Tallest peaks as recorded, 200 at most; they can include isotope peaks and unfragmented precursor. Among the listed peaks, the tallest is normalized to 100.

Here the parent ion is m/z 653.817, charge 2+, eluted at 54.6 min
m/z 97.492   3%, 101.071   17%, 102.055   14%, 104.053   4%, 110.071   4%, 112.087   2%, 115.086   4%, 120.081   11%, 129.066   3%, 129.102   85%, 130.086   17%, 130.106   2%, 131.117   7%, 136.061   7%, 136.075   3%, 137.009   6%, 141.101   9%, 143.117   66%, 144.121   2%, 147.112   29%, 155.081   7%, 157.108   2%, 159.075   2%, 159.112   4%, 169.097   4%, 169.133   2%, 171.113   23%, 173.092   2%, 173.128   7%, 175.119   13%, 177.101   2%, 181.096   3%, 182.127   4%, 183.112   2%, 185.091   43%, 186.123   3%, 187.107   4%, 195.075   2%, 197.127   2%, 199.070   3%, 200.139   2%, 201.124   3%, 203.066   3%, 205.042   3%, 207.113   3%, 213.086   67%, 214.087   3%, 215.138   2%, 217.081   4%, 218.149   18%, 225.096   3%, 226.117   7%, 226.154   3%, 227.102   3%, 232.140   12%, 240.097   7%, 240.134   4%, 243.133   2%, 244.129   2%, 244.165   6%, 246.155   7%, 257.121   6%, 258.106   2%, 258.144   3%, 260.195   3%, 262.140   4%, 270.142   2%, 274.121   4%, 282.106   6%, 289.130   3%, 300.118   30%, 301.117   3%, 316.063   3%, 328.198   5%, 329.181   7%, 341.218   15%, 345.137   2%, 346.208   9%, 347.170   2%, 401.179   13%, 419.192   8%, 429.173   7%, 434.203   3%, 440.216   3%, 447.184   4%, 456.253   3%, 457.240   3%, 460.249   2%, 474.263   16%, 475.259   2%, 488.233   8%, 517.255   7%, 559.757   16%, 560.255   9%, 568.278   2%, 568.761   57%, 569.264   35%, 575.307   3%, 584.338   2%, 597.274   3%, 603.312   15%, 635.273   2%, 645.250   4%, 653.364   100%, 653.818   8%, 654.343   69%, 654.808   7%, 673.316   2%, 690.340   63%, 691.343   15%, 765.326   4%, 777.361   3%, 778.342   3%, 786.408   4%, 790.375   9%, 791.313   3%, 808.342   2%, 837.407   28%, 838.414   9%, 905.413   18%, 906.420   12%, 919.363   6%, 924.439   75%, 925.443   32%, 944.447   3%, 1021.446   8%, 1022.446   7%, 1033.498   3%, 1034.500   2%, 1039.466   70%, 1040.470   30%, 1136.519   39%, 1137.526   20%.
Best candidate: AVPDSFSEQQAK
How sure: confident
Modifications: none; Formula: C56H87N15O21; Theoretical neutral mass: 1305.6201 Da; Share of listed intensity explained: 67%; Bond coverage: 10 of 11; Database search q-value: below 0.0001; Precursor neutral mass: 1305.619 Da
Fragment ions: 147.112 -> y1 +K, 218.149 -> y2 +A, 346.208 -> y3 +Q, 474.263 -> y4 +Q, 603.312 -> y5 +E, 690.340 -> y6 +S, 837.407 -> y7 +F, 924.439 -> y8 +S, 1039.466 -> y9 +D, 1136.519 -> y10 +P, 568.761 -> y10^2, 171.113 -> b2 +AV, 129.102 -> y1-H2O, 130.086 -> y1-NH3, 200.139 -> y2-H2O, 201.124 -> y2-NH3, 328.198 -> y3-H2O, 329.181 -> y3-NH3, 456.253 -> y4-H2O, 457.240 -> y4-NH3, 673.316 -> y6-NH3, 1021.446 -> y9-H2O, 559.757 -> y10-H2O^2, 143.117 -> a2, 653.818 -> parent^2, 169.133 -> int. VP-CO, 185.091 -> int. PD-CO, 197.127 -> int. VP, 199.070 -> int. SE-H2O, 203.066 -> int. DS, 213.086 -> int. PD, 217.081 -> int. SE, 240.097 -> int. EQ-H2O, 257.121 -> int. QQ, 258.106 -> int. EQ, 282.106 -> int. PDS-H2O, 300.118 -> int. PDS, 345.137 -> int. SEQ, 447.184 -> int. PDSF, 101.071 -> imm Q, 102.055 -> imm E, 120.081 -> imm F, 130.106 -> y1-H2O 13C, 144.121 -> a2 13C, 214.087 -> int. PD 13C, 560.255 -> y10-H2O^2 13C, 569.264 -> y10^2 13C, 691.343 -> y6 13C, 838.414 -> y7 13C, 925.443 -> y8 13C, 1022.446 -> y9-H2O 13C, 1040.470 -> y9 13C, 1137.526 -> y10 13C

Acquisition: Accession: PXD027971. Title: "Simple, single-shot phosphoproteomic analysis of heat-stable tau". Species listed for the study: Macaca mulatta and Rattus norvegicus. Sample details: material: dorsolateral prefrontal cortex; time: 25.3 years of age; age group: aged; extract: heat-stable fraction, total lysate (unenriched). The proteins underwent trypsin digestion. Analysis was carried out on Q Exactive.